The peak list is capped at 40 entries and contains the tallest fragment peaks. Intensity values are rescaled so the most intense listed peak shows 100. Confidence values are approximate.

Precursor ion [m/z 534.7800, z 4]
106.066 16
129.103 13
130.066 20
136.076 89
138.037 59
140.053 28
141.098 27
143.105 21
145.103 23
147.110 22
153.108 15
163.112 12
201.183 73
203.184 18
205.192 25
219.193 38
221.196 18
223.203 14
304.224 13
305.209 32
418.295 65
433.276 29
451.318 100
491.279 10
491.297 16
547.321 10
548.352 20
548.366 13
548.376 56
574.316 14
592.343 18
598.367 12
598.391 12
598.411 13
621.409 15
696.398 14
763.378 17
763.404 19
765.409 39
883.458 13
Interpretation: (itraq8)-QGGSEFSEDSFIPK(itraq8)
Chance of being right: 0.90
Molecular formula: C81[13C]14H146N22[15N]2O31 | Error: -4.1 ppm | Stretches of unproven order: S4-E5, F6-I12
Fragment ions:
433.276 b1
451.318 y1
547.321 b3
548.376 y2
763.404 b5

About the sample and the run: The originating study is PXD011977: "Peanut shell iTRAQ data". The specimen is from Arachis hypogaea. Recorded for this sample: run type: fraction series; material: shell; extract: high-pH reversed-phase peptide fraction; itraq channels: mixed treatment conditions. The proteins had been digested by trypsin. What were the spectra measured on? TripleTOF 5600.